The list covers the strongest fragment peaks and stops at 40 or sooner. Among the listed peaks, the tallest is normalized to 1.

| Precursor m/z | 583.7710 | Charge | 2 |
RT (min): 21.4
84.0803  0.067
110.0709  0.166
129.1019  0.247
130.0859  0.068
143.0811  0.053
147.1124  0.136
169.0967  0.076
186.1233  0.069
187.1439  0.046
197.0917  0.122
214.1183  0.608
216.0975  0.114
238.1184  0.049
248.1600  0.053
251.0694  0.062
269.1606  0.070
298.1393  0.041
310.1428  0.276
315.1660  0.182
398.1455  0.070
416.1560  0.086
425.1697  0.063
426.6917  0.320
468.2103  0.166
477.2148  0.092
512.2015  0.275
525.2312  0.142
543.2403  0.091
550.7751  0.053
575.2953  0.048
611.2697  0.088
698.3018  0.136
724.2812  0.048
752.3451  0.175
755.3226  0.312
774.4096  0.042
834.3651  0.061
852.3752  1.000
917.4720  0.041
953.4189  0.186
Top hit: VNTPGSVSDM(diox)K, probability 0.90
Mods: dioxidation on M10; Elemental formula: C46H79N13O20S; Calculated mass: 1165.5285 Da; Precursor error: -0.9 ppm; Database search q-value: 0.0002
Ions assigned:
y8 852.3752
b2 214.1183
y8^2+ 426.6917
y7 755.3226
y2 310.1428
y4 512.2015
y1-H2O 129.1019
y9 953.4189
b3 315.1660
y9-H2O^2+ 468.2103
y10-H2O^2+ 525.2312
y1 147.1124
y6 698.3018
b2-NH3 197.0917
internal NT 216.0975
y9^2+ 477.2148
internal PGSVSD 543.2403
y5 611.2697
a2 186.1233
y1-NH3 130.0859
imm K-NH3 84.0803
y3 425.1697
y8-H2O 834.3651
b3-NH3 298.1393

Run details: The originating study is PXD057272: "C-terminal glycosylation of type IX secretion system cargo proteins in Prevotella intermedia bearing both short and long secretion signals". Biological source: Prevotella intermedia ATCC 25611 = DSM 20706. Sample details: strain: ATCC 25611; medium: brain-heart infusion and tryptic soy broth with hemin, vitamin K and cysteine; time: 24 h growth. Proteolysis: trypsin. For these measurements the instrument was Orbitrap Fusion Lumos.